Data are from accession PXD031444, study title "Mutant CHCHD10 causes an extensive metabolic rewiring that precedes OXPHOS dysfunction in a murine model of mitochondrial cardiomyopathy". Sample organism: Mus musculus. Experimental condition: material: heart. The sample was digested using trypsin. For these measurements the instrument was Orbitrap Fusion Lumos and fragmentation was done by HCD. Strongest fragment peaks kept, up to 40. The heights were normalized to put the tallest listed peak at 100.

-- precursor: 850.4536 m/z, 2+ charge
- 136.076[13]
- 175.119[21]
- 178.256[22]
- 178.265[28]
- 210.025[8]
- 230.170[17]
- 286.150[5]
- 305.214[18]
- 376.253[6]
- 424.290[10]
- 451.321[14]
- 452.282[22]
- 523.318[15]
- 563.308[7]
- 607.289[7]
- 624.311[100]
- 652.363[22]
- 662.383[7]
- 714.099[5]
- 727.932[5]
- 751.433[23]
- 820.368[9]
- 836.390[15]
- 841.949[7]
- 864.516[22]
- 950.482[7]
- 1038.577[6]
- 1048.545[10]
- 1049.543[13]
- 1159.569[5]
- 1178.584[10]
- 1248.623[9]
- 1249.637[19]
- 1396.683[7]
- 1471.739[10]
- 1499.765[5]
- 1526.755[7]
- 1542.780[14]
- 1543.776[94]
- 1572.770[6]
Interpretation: (+304.21)-FAEVLPDGTYQR (confidence 99%)
Modifications: a TMTpro tag on the N-terminus | Formula: C71[13C]7H119N17[15N]2O23 | Calculated monoisotopic mass: 1698.8902 Da | Precursor mass error: +1.5 ppm | Explained intensity: 51% | Bond coverage: 7 of 11 | Protein: Peroxisomal acyl-coenzyme A oxidase 2 (Acox2, Q9QXD1) | Organism: Mus musculus | Measured neutral mass: 1698.893 Da | Order taken from the database: P6-D7, G8-Q11
Peak annotations: 175.119 (y_1); 624.311 (y_5); 836.390 (y_7); 1048.545 (y_9); 1248.623 (y_11); 452.282 (b_1); 523.318 (b_2); 652.363 (b_3); 751.433 (b_4); 864.516 (b_5); 286.150 (y_2-NH3); 607.289 (y_5-NH3); 1159.569 (y_10-H2O); 424.290 (a_1); 136.076 (immonium Y); 305.214 (intact tag); 1049.543 (y_9 isotope)